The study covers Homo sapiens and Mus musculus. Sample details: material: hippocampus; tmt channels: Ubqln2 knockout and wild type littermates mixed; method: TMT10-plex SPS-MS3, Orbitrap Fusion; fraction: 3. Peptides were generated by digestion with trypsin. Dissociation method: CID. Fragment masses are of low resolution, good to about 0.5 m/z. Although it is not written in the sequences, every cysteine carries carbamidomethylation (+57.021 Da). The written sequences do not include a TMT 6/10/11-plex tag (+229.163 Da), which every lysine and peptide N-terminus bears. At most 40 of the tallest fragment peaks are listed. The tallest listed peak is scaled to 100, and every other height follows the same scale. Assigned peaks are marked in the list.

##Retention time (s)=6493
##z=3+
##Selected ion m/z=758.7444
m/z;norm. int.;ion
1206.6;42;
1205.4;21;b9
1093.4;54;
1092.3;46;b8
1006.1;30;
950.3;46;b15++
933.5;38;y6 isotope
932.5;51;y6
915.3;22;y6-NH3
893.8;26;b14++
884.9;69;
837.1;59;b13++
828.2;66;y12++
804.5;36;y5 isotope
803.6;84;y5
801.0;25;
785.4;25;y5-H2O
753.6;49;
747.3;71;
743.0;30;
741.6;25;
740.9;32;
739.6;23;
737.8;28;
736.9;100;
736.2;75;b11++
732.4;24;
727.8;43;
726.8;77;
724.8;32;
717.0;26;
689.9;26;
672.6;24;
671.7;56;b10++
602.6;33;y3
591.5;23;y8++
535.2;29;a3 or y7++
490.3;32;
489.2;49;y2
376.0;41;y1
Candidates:
1) DAFGTQQDLHENSLLK (99%)
Formula: C94[13C]8H162N24[15N]2O32 | Monoisotopic mass: 2273.2058 Da | Precursor error: +2.5 ppm | Explained intensity: 49% | Bond coverage: 8 of 15 | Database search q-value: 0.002 | Precursor neutral mass: 2273.211 Da | Order taken from the database: D1-G4, T5-D8, N12-S13